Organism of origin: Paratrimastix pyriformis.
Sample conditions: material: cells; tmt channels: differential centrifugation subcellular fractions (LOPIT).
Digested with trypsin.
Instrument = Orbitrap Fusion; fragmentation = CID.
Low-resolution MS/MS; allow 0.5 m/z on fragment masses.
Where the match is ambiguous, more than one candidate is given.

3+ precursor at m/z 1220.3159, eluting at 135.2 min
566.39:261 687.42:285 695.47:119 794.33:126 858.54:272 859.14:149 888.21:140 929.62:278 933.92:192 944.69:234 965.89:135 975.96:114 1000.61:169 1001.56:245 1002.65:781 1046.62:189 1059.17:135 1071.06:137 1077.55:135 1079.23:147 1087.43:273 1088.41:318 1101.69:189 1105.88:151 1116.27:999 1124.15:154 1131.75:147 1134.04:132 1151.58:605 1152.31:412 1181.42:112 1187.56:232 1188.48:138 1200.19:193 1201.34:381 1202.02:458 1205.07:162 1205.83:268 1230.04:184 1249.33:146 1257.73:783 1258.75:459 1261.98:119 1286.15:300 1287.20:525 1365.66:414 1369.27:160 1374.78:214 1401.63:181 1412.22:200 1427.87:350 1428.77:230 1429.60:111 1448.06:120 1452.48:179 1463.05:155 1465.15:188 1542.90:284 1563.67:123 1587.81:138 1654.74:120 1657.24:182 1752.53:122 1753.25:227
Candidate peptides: {"[+229.1629]-SENVK[+229.1629]DEITIEGN[+0.9840]DIDAVGLSAAQVQQISR": "50%", "[+229.1629]-SENVK[+229.1629]DEITIEGNDIDAVGLSAAQVQQISR picked at isotope +1": "40%", "something unlisted": "10%"}
The extra dalton could be deamidation or an isotope peak.
Protein match: 60S ribosomal protein L9 (PAPYR_7380, A0ABQ8UD58)
Taxon: Paratrimastix pyriformis
Observed mass: 3657.926 Da
Identified fragments (best match):
- 566.39: b(6)++
- 687.42: b(8)++
- 858.54: y(7)
- 859.14: b(11)++
- 929.62: y(8)
- 1000.61: y(9)
- 1002.65: b(14)++
- 1059.17: b(15)++
- 1131.75: b(6)
- 1152.31: b(17)++
- 1200.19: y(23)++
- 1202.02: b(18)++
- 1230.04: b(19)++
- 1257.73: y(12)
- 1258.75: y(12) isotope
- 1365.66: b(22)++
- 1401.63: b(23)++
- 1427.87: y(14)
- 1428.77: y(14) isotope
- 1542.90: y(15)